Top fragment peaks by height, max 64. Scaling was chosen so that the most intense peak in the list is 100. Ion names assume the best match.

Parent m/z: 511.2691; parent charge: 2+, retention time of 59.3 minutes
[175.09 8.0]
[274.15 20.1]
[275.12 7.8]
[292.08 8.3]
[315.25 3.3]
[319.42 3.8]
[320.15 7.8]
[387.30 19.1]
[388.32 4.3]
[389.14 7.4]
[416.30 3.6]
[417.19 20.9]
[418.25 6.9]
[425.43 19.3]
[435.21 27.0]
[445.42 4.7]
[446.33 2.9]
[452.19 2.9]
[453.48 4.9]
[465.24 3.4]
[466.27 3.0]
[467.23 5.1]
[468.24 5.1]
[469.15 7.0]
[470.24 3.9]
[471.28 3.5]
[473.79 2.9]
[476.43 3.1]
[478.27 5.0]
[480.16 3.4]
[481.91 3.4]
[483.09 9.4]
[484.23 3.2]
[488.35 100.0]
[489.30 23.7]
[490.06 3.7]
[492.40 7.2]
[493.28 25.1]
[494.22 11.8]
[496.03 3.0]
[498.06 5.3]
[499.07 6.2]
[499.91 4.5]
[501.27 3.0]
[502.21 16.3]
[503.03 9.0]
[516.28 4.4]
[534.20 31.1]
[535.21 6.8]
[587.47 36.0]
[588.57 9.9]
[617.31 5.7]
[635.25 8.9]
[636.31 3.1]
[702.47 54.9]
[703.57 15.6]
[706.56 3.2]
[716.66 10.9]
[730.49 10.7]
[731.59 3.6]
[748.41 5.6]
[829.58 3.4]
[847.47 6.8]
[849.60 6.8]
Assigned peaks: 175.09: y1, 274.15: y2, 292.08: a3, 320.15: b3, 387.30: y3, 388.32: y3 isotope, 417.19: b4-H2O, 425.43: y7++, 435.21: b4, 488.35: y4, 489.30: y4 isotope, 502.21: precursor-H2O++, 516.28: b5-H2O, 534.20: b5, 535.21: b5 isotope, 587.47: y5, 588.57: y5 isotope, 617.31: b6-H2O, 635.25: b6, 636.31: b6 isotope, 702.47: y6, 703.57: y6 isotope, 748.41: b7, 847.47: b8, 849.60: y7
Suggested sequence: N(deam)GFDVTIVR [near certain, 99%]
Mods: deamidation on N1
Formula: C45H72N12O15
Mass error: -0.4 ppm
Bonds covered: 7 of 8
From protein: ABC-2 type transport system permease protein (SAMN02745229_03653, A0A1M6E427)
Location: 131-139
Species: Butyrivibrio fibrisolvens
Residues the ladder does not order: N1-G2

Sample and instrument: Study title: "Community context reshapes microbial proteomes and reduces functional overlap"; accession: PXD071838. Seven gut bacterial species were grown in YCFA medium with wheat straw fiber or fructose as single cultures, pairwise cultures and four-member consortia to test how community partners reshape each species' proteome. Cell pellets and culture supernatants were profiled by GeLC-MS/MS or fractionated shotgun proteomics. Cleaved with trypsin. How were the ions fragmented? By CID. Fragment m/z values are accurate only to about 0.5.